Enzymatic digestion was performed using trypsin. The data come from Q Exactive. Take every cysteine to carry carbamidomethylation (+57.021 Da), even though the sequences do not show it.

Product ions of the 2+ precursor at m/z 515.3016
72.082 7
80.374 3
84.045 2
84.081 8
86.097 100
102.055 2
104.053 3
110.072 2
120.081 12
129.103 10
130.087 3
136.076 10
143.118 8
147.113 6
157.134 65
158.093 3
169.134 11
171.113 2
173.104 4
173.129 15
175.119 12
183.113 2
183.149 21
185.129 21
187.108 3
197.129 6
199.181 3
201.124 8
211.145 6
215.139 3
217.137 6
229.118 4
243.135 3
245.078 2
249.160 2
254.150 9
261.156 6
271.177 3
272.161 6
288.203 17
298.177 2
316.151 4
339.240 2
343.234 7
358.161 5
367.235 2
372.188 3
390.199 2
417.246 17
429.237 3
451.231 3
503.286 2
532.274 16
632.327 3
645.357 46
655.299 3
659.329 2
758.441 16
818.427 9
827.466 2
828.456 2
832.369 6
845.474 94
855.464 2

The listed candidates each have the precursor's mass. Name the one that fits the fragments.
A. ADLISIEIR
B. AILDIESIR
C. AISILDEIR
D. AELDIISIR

Selected: C, AISILDEIR.

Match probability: 99%
Assigned peaks:
| m/z | ion |
|---|---|
| 175.119 | y1 |
| 288.203 | y2 |
| 417.246 | y3 |
| 532.274 | y4 |
| 645.357 | y5 |
| 758.441 | y6 |
| 845.474 | y7 |
| 185.129 | b2 |
| 272.161 | b3 |
| 158.093 | y1-17 |
| 271.177 | y2-17 |
| 827.466 | y7-18 |
| 254.150 | b3-18 |
| 367.235 | b4-18 |
| 157.134 | a2 |
| 173.129 | internal IS-28 |
| 183.113 | internal IS-18 |
| 201.124 | internal IS |
| 215.139 | internal EI-28 |
| 229.118 | internal LD |
| 243.135 | internal EI |
| 245.078 | internal DE |
| 358.161 | internal LDE |
| 429.237 | internal SILD |
| 84.045 | imm E-18 |
| 86.097 | imm L/I |
| 102.055 | imm E |